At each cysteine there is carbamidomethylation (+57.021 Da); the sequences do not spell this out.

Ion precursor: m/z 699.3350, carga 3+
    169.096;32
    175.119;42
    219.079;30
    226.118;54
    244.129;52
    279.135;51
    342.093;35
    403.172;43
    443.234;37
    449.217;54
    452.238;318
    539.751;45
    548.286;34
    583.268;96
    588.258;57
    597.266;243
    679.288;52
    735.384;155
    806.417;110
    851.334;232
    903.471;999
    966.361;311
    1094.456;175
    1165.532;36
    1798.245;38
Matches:
- DMRFEGDDKVPASQLMTR, probability 0.99
PTMs: none; Intensity explained: 87%; Bonds covered: 9 of 17; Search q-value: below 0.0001; Organism: Caulobacter vibrioides; Order not fixed by the main ion series: D1-R3, F4-E5, G6-D7, S13-T17
Ion assignments:
m/z 169.096: int PA
m/z 175.119: y1
m/z 219.079: a2
m/z 244.129: int DK
m/z 403.172: b3
m/z 443.234: y8-H2O(2+)
m/z 452.238: y8(2+)
m/z 588.258: b10-H2O(2+)
m/z 597.266: b10(2+)
m/z 679.288: b5
m/z 735.384: y6
m/z 806.417: y7
m/z 851.334: b7
m/z 903.471: y8
m/z 966.361: b8
m/z 1094.456: b9

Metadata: Species of origin: Caulobacter vibrioides. Recorded for this sample: strain: NA1000 derivative; material: cells; extract: anti-FLAG co-immunoprecipitation after formaldehyde crosslinking. The proteins had been digested by trypsin. Spectra were acquired by HCD fragmentation; the instrument was Q Exactive Plus.